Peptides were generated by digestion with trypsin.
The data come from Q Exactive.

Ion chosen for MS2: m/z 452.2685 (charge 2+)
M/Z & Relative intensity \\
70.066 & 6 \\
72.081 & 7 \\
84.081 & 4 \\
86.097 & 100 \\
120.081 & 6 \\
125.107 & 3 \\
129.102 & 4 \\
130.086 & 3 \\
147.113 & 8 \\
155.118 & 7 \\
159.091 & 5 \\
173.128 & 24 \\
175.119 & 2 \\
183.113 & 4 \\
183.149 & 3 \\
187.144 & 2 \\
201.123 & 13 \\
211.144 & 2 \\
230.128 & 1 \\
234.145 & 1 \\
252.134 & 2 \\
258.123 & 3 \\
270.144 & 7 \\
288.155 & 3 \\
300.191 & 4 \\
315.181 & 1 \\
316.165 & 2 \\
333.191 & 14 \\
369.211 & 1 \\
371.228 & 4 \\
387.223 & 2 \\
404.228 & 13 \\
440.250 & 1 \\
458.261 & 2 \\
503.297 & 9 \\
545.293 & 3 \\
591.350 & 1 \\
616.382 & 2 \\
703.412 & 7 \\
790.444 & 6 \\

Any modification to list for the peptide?
No, there is none to report.

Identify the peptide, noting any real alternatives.
LSSLVAWK, 99%

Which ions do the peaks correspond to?
72.081 is immonium V, 84.081 is immonium K-NH3, 86.097 is immonium L/I, 129.102 is y1-H2O, 130.086 is y1-NH3, 147.113 is y1, 159.091 is immonium W, 173.128 is a2, 183.113 is b2-H2O, 201.123 is b2, 230.128 is int AW-CO, 258.123 is int AW, 270.144 is b3-H2O, 288.155 is b3, 300.191 is int SLV, 315.181 is y2-H2O, 316.165 is y2-NH3, 333.191 is y2, 371.228 is int SLVA, 387.223 is int SSLV, 404.228 is y3, 503.297 is y4, 616.382 is y5, 703.412 is y6, 790.444 is y7

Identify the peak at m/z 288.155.
The peak at m/z 288.155 is assigned to b3, which represents the first 3 residues (LSS), charge 1+.

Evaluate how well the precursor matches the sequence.
Calculation gives m/z 452.2686, hence an error of -0.1 ppm.